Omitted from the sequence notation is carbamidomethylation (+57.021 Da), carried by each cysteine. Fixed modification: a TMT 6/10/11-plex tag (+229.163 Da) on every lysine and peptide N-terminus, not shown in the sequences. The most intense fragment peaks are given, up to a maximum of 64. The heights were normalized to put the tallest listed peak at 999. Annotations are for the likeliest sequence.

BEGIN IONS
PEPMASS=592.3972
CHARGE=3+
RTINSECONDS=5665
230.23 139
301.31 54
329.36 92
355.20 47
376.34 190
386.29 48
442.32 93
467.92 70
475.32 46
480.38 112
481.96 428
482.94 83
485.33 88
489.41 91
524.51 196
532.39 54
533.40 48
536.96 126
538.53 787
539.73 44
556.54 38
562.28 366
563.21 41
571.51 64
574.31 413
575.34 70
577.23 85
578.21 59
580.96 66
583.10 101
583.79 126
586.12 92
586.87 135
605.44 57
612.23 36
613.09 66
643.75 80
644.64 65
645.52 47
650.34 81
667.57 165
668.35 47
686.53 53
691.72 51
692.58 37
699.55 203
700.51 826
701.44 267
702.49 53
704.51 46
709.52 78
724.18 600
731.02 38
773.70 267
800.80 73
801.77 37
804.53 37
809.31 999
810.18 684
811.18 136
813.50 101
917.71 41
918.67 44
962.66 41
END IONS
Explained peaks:
mz,ion
376.34,y(1) +K
489.41,y(2) +L
813.50,y(5) +LPN
586.12,y(6)++ +K
667.57,y(7)++ +Y
724.18,y(8)++ +L
329.36,b(1) +V
442.32,b(2) +L
605.44,b(3) +Y
962.66,b(4) +K
481.96,b(4)++
538.53,b(5)++ +L
301.31,a(1)
700.51,y(4) or b(8)++
Top hit: VLYKLPNLK
Posterior probability: 0.99
PTMs: only the fixed ones
Calculated monoisotopic mass: 1774.1689 Da
Precursor error: +0.5 ppm
Share of listed intensity explained: 37%
From protein: Leucine-rich melanocyte differentiation-associated protein (LRMDA, Q9H2I8)
Taxon: Homo sapiens
Precursor neutral mass: 1774.170 Da
Termini: one end was not made by the enzyme

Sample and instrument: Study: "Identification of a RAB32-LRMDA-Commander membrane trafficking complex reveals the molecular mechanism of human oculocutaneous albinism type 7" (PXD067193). Species: Homo sapiens. Sample details: material: GFP-trap pulldown from cultured cells; treatment: GFP-trap pull-down; method: TMT 10plex, high-pH fractionated, SPS-MS3, Proteome Discoverer result file. Protein cleavage by trypsin. Fragmented by CID. Fragment m/z values are accurate only to about 0.5.